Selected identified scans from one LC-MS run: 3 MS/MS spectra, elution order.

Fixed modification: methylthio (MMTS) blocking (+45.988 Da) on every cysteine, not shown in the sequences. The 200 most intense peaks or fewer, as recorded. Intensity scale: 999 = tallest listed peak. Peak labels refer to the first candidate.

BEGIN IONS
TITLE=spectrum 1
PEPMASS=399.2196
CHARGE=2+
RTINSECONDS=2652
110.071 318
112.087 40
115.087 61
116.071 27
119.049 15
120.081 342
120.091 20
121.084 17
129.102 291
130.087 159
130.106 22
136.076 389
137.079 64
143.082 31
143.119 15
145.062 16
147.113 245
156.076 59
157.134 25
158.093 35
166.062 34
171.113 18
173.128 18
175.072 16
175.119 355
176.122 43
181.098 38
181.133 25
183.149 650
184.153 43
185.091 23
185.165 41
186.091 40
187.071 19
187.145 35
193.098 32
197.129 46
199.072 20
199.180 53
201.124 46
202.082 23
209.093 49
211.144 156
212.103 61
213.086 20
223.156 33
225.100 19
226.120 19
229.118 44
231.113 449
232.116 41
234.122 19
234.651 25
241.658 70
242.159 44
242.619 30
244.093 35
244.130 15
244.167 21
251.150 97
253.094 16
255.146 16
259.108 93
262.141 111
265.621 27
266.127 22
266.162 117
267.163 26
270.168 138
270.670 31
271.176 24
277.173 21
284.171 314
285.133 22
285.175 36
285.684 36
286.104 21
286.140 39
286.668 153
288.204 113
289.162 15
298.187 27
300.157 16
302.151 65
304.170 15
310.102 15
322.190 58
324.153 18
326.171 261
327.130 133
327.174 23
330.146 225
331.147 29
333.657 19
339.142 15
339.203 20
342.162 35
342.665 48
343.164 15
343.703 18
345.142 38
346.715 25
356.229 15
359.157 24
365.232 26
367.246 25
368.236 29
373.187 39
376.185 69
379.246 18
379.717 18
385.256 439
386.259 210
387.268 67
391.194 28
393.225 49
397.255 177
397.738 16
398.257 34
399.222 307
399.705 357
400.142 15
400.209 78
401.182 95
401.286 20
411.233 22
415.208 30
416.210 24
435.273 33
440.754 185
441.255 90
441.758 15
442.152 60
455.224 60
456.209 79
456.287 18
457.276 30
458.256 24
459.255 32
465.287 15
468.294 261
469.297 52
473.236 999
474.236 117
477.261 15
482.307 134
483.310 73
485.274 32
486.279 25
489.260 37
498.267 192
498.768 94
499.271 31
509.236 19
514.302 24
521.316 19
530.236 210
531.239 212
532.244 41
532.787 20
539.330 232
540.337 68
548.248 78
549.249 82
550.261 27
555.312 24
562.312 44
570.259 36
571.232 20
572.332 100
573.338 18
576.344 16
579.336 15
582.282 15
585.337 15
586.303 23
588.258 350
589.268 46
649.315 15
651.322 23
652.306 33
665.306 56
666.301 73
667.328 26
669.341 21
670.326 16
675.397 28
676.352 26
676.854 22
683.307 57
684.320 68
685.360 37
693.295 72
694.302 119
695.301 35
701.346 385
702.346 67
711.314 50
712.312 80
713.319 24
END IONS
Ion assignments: y1 +K = 147.113 | y2 +H = 284.171 | y3 +I = 397.255 | y4 +A = 468.294 | y4^2+ = 234.651 | y5 +A = 539.330 | y5^2+ = 270.168 | y6^2+ +F = 343.703 | b2 +[Gln->pyro-Glu]-QF = 259.108 | b3 +A = 330.146 | b4 +A = 401.182 | b6 +IH = 651.322 | y1-18 = 129.102 | y1-17 = 130.087 | y2-18 = 266.162 | y3-18 = 379.246 | a2 = 231.113 | a3 = 302.151 | a4 = 373.187 | precursor^2+ = 399.222 | internal-AAIH = 393.225 | immonium H = 110.071 | immonium F = 120.081 | immonium F iso1 = 121.084 | y1-18 iso1 = 130.106 | a2 iso1 = 232.116 | y2-18 iso1 = 267.163 | y5^2+ iso1 = 270.670 | y2 iso1 = 285.175 | b3 iso1 = 331.147 | y3 iso1 = 398.257 | y4 iso1 = 469.297 | y5 iso1 = 540.337
Sequence: [Gln->pyro-Glu]-QFAAIHK (confidence 99%)
Modified residues: cyclisation to pyroglutamate on the N-terminus
Monoisotopic mass: 796.4232 Da
Precursor mass error: +1.8 ppm
Species: Rattus norvegicus
Probably co-isolated: EFRDYPPLR (3+), giving y1 = 175.119 | y2 = 288.204 | y3 = 385.256 | y4 = 482.307 | b4 = 548.248 | b5 = 711.314

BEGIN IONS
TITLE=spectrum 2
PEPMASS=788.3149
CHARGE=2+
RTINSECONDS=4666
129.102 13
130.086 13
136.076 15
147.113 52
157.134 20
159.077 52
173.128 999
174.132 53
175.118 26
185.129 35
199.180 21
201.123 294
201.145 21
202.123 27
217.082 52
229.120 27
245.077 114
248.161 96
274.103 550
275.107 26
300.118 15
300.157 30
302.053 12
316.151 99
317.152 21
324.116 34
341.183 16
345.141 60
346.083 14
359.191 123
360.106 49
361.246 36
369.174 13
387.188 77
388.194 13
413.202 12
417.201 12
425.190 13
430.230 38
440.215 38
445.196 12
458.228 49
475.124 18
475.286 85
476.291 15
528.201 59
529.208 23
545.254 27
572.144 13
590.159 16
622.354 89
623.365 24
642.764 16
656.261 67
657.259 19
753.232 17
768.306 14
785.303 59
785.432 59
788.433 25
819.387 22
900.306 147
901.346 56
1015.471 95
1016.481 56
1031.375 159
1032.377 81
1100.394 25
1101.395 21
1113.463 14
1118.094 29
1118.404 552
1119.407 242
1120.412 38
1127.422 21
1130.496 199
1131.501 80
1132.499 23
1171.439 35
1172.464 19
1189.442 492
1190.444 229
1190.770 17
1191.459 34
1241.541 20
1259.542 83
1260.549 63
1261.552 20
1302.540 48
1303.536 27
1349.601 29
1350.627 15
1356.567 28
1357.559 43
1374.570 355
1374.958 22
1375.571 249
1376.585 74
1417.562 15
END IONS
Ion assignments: y1 +R = 175.118 | y2 +C = 324.116 | y4 +GF = 528.201 | y5 +Q = 656.261 | y6 +E = 785.303 | y8 +MD = 1031.375 | y9 +S = 1118.404 | y10 +A = 1189.442 | y11 +I = 1302.540 | y12 +D = 1417.562 | b2 +TG = 159.077 | b3 +D = 274.103 | b4 +I = 387.188 | b5 +A = 458.228 | b6 +S = 545.254 | y9-18 = 1100.394 | y10-18 = 1171.439 | y11-18^2+ = 642.764 | b4-18 = 369.174 | b5-18 = 440.215 | a4 = 359.191 | a5 = 430.230 | internal-DIA = 300.157 | b3 iso1 = 275.107 | b4 iso1 = 388.194 | y4 iso1 = 529.208 | y5 iso1 = 657.259 | y8 iso1 = 1032.377 | y9-18 iso1 = 1101.395 | y9 iso1 = 1119.407 | y9 iso2 = 1120.412 | y10 iso1 = 1190.444 | y11 iso1 = 1303.536
Sequence: TGDIASMDEQGFCR (confidence 99%)
Modified residues: only the fixed ones
Monoisotopic mass: 1574.6163 Da
Precursor mass error: -0.7 ppm
Probably co-isolated: SIDEDDDYFNLTK (2+), giving y1 = 147.113 | b2 = 201.123 | y2 = 248.161 | b3 = 316.151 | y3 = 361.246 | b4 = 445.196 | y4 = 475.286 | y5 = 622.354 | y8 = 1015.471 | y9 = 1130.496 | y10 = 1259.542 | y11 = 1374.570

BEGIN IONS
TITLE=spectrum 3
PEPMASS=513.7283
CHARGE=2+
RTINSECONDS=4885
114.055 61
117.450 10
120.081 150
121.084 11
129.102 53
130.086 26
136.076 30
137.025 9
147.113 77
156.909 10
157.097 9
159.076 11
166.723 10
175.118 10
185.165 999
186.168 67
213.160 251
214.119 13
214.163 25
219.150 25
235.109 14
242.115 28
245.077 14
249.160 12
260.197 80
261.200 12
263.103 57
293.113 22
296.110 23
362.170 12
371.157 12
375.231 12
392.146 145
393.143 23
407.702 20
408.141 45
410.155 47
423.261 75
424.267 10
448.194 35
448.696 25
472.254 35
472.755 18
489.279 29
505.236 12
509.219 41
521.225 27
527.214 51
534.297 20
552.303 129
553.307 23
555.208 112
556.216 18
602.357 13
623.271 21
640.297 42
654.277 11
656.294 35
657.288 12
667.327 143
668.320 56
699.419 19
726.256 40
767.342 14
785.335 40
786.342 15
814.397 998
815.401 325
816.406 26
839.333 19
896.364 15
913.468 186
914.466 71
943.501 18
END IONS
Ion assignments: y1 +K = 147.113 | y2 +C = 296.110 | y3 +N = 410.155 | y4 +V = 509.219 | y5 +F = 656.294 | y6 +E = 785.335 | b1 +[Acetyl]-A = 114.055 | b2 +Q = 242.115 | b3 +E = 371.157 | y1-18 = 129.102 | y1-17 = 130.086 | y3-18 = 392.146 | y7-17 = 896.364 | y7-18^2+ = 448.194 | a2 = 214.119 | immonium F = 120.081 | immonium F iso1 = 121.084 | y7-18^2+ iso1 = 448.696 | y6 iso1 = 786.342
Sequence: [Acetyl]-AQEFVNCK (confidence 90%)
Modified residues: acetylation on the N-terminus
Monoisotopic mass: 1025.4310 Da
Precursor mass error: +10.7 ppm
Species: Rattus norvegicus

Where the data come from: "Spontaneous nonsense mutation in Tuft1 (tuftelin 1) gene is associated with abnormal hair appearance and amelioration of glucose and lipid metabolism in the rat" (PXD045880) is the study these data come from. The sample was taken from Rattus norvegicus. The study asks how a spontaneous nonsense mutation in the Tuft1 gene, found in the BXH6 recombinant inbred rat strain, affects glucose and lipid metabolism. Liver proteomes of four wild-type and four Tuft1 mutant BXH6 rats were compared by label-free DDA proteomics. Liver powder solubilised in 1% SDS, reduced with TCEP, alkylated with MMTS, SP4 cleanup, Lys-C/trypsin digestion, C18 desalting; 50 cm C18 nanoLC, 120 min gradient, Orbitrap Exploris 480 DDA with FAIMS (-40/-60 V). Recorded for this sample: strain: BXH6 recombinant inbred; material: liver; genotype: wild type. The peptides come from proteins digested with trypsin. Run on Orbitrap Exploris 480, fragmented with HCD.